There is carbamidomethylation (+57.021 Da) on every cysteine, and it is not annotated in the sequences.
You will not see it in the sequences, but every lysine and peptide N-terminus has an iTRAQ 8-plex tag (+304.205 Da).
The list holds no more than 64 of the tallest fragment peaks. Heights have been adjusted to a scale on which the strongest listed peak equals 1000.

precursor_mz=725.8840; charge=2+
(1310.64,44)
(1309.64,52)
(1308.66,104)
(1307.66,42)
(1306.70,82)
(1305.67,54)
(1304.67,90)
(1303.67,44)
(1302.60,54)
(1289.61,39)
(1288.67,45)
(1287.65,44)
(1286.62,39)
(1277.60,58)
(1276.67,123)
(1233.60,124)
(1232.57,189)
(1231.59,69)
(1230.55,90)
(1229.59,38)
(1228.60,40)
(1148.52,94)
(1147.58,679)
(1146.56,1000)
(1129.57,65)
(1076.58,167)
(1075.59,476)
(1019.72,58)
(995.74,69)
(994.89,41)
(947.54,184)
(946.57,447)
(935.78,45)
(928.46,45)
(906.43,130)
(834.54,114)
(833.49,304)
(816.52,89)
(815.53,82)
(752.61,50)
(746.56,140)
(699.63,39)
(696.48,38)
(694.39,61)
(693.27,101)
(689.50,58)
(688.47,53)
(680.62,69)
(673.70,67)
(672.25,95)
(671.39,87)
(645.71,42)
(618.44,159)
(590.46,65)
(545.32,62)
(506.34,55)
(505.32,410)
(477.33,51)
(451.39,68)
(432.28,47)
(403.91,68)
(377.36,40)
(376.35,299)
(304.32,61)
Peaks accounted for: 304.32 -> y2 +ER, 432.28 -> y3 +Q, 545.32 -> y4 +L, 833.49 -> y6 +QC, 946.57 -> y7 +I, 1075.59 -> y8 +E, 376.35 -> b1 +A, 505.32 -> b2 +E, 618.44 -> b3 +I, 746.56 -> b4 +Q, 906.43 -> b5 +C, 1019.72 -> b6 +L, 1276.67 -> b8 +QE, 815.53 -> y6-H2O, 816.52 -> y6-NH3, 928.46 -> y7-H2O, 1129.57 -> b7-H2O, 477.33 -> a2, 590.46 -> a3, 377.36 -> b1 isotope, 506.34 -> b2 isotope, 834.54 -> y6 isotope, 947.54 -> y7 isotope, 1076.58 -> y8 isotope, 1277.60 -> b8 isotope
ID: AEIQCLQER 99%
Theoretical neutral mass: 1449.7553 Da; Precursor mass error: -1.3 ppm; Share of listed intensity explained: 48%; Bonds covered: 8 of 8; Neutral mass: 1449.753 Da

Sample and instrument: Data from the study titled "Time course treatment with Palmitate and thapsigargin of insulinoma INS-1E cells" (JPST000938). Taxon: Rattus rattus. The sample: material: INS-1E insulinoma cells; strain: INS-1E. Proteins were subjected to digestion with trypsin. The instrument in this experiment was LTQ Orbitrap Velos; ions were fragmented by CID. Expect fragment mass errors of up to 0.5 m/z.